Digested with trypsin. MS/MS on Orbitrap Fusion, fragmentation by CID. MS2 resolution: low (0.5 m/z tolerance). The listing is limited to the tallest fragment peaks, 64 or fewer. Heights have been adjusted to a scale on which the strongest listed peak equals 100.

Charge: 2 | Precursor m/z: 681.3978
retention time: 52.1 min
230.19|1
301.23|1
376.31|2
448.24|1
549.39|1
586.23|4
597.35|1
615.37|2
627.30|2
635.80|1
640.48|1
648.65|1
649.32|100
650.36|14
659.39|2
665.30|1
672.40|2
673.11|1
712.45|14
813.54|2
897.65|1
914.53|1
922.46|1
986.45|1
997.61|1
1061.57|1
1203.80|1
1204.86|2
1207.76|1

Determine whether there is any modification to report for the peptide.
Yes, modified as follows: a TMT 6/10/11-plex tag on the N-terminus, oxidation on M2 and a TMT 6/10/11-plex tag on K9.

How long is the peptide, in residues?
A total of 9 residues.

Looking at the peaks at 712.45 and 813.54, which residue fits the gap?
The spacing of 101.09 matches threonine (T), whose residue mass is 101.05.

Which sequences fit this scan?
[+229.1629]-AM[+15.9949]TTPPAAK[+229.1629]
Confidence: 99%

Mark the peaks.
376.31 [y1] | 712.45 [y5] | 813.54 [y6] | 301.23 [b1] | 650.36 [b4] | 672.40 [precursor-H2O++]

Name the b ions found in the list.
b1 and b4.

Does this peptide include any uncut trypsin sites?
Zero missed sites.

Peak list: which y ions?
y1, y5 and y6.